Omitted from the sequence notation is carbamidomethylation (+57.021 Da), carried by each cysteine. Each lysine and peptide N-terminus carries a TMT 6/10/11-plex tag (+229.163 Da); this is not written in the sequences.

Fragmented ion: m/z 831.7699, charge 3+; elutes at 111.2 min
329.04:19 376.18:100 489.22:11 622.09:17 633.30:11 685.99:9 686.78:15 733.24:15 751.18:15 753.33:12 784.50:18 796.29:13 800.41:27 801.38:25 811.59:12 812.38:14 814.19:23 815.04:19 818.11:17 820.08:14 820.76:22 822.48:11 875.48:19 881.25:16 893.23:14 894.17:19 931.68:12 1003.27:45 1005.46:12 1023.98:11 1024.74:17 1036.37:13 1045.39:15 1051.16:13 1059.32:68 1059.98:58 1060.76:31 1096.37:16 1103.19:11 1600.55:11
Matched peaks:
329.04 b1
376.18 y1
489.22 y2
622.09 b9++
686.78 b10++
733.24 y4
751.18 b11++
881.25 b6 or b13++
893.23 y5
1003.27 b15++
1059.32 b16++
1096.37 b8
1600.55 b12
Sequence: VPVEQVTNFEEVCDEIK (high, 90%)
Modifications: only the fixed ones
Chemical formula: C104[13C]8H179N23[15N]2O36S
Calculated monoisotopic mass: 2492.2874 Da
Explained intensity: 43%
Bond coverage: 9 of 16
Protein's organism: Homo sapiens
Precursor neutral mass: 2492.288 Da

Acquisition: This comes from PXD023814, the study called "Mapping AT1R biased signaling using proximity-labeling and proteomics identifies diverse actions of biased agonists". Sample organism: Homo sapiens. Doxycycline-induced AT1R-APEX cells, biotin-phenol/H2O2 labeling, TCA precipitation, streptavidin enrichment, LysC/trypsin on-bead digestion, SL-TMT labeling and pooling, Sep-Pak C18; Orbitrap Fusion / Fusion Lumos LC-MS/MS. The sample: material: cells (streptavidin-enriched proximity-labeled proteins); genotype: doxycycline-inducible AT1R-APEX overexpression; extract: biotin-streptavidin enrichment; method: TMT multiplexed labeling, Orbitrap. Proteins were subjected to digestion with trypsin. Ion dissociation was performed by CID. Expect fragment mass errors of up to 0.5 m/z.